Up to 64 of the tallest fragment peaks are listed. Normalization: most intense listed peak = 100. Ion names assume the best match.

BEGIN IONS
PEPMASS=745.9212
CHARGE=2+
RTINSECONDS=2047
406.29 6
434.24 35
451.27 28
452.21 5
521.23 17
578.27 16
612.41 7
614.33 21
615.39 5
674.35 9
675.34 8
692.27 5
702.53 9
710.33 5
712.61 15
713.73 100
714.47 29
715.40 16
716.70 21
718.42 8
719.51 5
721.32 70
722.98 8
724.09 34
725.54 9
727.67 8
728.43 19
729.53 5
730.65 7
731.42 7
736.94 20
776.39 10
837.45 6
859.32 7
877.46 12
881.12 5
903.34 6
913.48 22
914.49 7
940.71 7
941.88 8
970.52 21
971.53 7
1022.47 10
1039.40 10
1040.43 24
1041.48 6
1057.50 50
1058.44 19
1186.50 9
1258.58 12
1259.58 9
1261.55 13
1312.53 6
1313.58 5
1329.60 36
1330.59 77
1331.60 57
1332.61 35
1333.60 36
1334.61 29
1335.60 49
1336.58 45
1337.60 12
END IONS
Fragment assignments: [(451.27, "y_1 +K[TMTpro]"), (614.33, "y_2 +Y"), (715.40, "y_3 +T"), (913.48, "y_5 +PT"), (970.52, "y_6 +G"), (1057.50, "y_7 +S"), (434.24, "b_1 +[TMTpro]-E"), (521.23, "b_2 +S"), (578.27, "b_3 +G"), (675.34, "b_4 +P"), (776.39, "b_5 +T"), (877.46, "b_6 +T"), (1040.43, "b_7 +Y"), (859.32, "b_6-H2O"), (1022.47, "b_7-H2O"), (406.29, "a_1"), (736.94, "p-H2O^2"), (452.21, "y_1 iso1"), (615.39, "y_2 iso1"), (914.49, "y_5 iso1"), (971.53, "y_6 iso1"), (1041.48, "b_7 iso1"), (1058.44, "y_7 iso1")]
ID: [TMTpro]-ESGPTTYK[TMTpro] - confident
Calculated mass: 1489.8274 Da
Error: +0.3 ppm
Explained intensity: 30%
Cleavages seen: 7 of 7
Observed mass: 1489.828 Da

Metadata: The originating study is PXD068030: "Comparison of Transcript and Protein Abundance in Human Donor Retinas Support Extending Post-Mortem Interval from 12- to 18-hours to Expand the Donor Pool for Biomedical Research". The material is from Homo sapiens. Conditions of this sample: material: retina (macular punch inferior to fovea); mixed in multiplex: post-mortem interval 12 h and 18 h, 7 donors; fraction: high pH fraction 23% acetonitrile. Digestion of the proteins employed trypsin. Instrument and fragmentation method: Orbitrap Eclipse, CID. Fragment m/z values are accurate only to about 0.5.